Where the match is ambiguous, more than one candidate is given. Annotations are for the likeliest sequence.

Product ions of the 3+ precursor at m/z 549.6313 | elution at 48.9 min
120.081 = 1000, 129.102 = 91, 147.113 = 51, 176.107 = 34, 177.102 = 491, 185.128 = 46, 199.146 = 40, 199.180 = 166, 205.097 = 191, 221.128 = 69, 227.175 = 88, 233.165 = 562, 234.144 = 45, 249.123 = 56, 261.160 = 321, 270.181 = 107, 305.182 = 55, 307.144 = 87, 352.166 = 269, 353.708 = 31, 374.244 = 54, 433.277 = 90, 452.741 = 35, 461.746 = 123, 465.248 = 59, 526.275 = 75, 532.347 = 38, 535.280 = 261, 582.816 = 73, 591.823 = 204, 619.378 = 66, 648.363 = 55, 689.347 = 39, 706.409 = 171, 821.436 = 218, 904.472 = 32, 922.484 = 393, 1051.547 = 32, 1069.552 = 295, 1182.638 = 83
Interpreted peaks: 147.113 = y1 +K, 234.144 = y2 +S, 305.182 = y3 +A, 433.277 = y4 +K, 532.347 = y5 +V, 619.378 = y6 +S, 706.409 = y7 +S, 353.708 = y7++, 821.436 = y8 +D, 922.484 = y9 +T, 461.746 = y9++, 1069.552 = y10 +F, 535.280 = y10++, 1182.638 = y11 +I, 591.823 = y11++, 648.363 = y12++ +I, 205.097 = b2 +GF, 352.166 = b3 +F, 465.248 = b4 +I, 129.102 = y1-H2O, 904.472 = y9-H2O, 452.741 = y9-H2O++, 1051.547 = y10-H2O, 526.275 = y10-H2O++, 582.816 = y11-H2O++, 177.102 = a2, 199.180 = II-CO internal, 221.128 = FT-CO internal, 227.175 = II internal, 233.165 = FI-CO internal, 249.123 = FT internal, 261.160 = FI internal, 374.244 = FII internal, 120.081 = immonium F
Matches:
1. GFFIIFTDSSVKASK, 0.99
Monoisotopic mass: 1645.8716 Da; Error: +0.3 ppm; Matched intensity: 94%; Cleavages seen: 13 of 14

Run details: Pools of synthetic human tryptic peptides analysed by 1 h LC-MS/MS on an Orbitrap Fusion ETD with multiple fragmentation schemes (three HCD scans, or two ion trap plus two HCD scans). The sample: run type: standard. Fragmentation was carried out by HCD. Sample: chemically synthesised peptides.